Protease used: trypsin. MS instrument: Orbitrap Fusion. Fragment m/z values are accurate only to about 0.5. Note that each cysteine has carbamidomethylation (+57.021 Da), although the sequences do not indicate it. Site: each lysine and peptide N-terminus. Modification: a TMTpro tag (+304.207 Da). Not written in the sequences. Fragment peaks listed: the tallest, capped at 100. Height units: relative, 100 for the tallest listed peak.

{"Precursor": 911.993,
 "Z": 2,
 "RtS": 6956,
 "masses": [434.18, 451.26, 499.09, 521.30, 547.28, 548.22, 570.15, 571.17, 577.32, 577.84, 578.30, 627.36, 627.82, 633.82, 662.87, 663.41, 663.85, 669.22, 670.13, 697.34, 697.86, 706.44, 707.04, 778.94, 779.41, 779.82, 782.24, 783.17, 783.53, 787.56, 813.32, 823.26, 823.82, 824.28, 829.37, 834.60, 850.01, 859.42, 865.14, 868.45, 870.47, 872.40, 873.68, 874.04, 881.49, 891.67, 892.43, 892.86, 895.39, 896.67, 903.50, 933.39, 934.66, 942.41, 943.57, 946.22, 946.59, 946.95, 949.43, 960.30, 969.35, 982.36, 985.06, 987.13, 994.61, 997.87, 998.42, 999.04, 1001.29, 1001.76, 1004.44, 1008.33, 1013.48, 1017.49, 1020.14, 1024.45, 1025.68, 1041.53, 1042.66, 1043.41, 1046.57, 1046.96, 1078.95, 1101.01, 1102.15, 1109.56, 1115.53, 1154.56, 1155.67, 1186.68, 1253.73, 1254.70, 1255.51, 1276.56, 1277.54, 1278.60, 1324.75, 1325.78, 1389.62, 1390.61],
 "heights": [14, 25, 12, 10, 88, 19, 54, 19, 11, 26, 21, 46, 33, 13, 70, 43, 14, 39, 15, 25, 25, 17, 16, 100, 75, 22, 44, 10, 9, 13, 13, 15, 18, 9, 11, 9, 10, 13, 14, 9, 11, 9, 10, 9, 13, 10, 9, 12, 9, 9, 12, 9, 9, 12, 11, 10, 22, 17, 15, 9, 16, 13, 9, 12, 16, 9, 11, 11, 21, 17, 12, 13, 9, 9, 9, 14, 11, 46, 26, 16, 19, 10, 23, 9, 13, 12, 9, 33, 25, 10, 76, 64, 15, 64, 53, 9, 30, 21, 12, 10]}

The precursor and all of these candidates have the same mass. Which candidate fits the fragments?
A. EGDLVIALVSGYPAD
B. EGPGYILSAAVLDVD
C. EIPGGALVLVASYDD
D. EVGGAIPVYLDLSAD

C, peptide EIPGGALVLVASYDD. b and y ions with a match: 4 for A, 2 for B, 16 for C and 3 for D.

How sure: 99%
Fragment ions: [(547.28, "b2"), (1253.73, "b10"), (1276.56, "y13"), (1254.70, "b10 13C"), (570.15, "y5"), (1277.54, "y13 13C"), (1041.53, "b8"), (782.24, "y7"), (669.22, "y6"), (1154.56, "b9"), (1324.75, "b11"), (1042.66, "b8 13C"), (1155.67, "b9 13C"), (1325.78, "b11 13C"), (548.22, "b2 13C"), (571.17, "y5 13C"), (670.13, "y6 13C"), (434.18, "b1"), (881.49, "y8"), (499.09, "y4"), (942.41, "b7"), (1389.62, "y14"), (829.37, "b6"), (783.17, "y7 13C"), (1390.61, "y14 13C")]